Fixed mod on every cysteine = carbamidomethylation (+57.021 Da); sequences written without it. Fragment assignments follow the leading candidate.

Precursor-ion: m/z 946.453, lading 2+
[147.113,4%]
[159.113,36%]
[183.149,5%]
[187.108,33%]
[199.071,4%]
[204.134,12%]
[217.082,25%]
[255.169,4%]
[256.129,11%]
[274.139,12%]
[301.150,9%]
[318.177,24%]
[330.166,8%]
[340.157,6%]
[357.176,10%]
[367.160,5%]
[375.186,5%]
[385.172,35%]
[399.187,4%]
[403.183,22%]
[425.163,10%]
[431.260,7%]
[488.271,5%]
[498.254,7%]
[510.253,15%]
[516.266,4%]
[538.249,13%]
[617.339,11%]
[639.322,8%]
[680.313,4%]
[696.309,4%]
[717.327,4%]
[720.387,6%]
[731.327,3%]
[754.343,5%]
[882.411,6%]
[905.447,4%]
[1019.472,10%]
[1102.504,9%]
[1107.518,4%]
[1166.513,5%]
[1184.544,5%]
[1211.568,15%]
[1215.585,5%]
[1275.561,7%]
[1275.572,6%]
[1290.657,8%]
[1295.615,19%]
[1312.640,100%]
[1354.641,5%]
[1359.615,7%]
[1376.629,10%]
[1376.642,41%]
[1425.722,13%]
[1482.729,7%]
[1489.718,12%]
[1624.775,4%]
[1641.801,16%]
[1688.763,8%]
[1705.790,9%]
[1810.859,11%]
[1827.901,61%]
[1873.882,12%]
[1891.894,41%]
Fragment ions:
- 147.113: y(1)
- 159.113: a(2)
- 187.108: b(2)
- 199.071: int. SE-H2O
- 204.134: y(2)
- 217.082: int. SE
- 256.129: b(3)-H2O
- 274.139: b(3)
- 301.150: y(3)-NH3
- 318.177: y(3)
- 330.166: int. SEL
- 375.186: a(4)
- 385.172: b(4)-H2O
- 403.183: b(4)
- 431.260: y(4)
- 488.271: a(5)
- 498.254: b(5)-H2O
- 516.266: b(5)
- 617.339: y(5)
- 680.313: y(11)-NH3 2+
- 731.327: b(12) 2+
- 754.343: y(6)
- 882.411: y(7)
- 1019.472: y(8)
- 1102.504: y(9)-CH4SO
- 1166.513: y(9)
- 1211.568: b(11)-CH4SO
- 1215.585: y(10)-CH4SO
- 1275.561: b(11)
- 1312.640: y(11)-CH4SO
- 1359.615: y(11)-NH3
- 1376.642: y(11)
- 1425.722: y(12)-CH4SO
- 1489.718: y(12)
- 1624.775: b(14)-CH4SO
- 1641.801: y(14)-CH4SO
- 1688.763: b(14)
- 1705.790: y(14)
- 1891.894: precursor
Interpretation: SVSELPIM[Oxidation]HQDWLNGK and a sodium ion in place of a proton (+21.982 Da), position not fixed by the fragments (confidence 0.90)
Observed mass: 1890.891 Da

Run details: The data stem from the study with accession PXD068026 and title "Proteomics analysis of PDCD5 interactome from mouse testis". Sample from Mus musculus. Recorded for this sample: material: testis; genotype: wild type; extract: PDCD5 immunoprecipitate. The peptides come from proteins digested with trypsin. MS/MS acquired on Q Exactive Plus. Where isotope peaks gave a fragment's charge, it was converted to its singly charged m/z.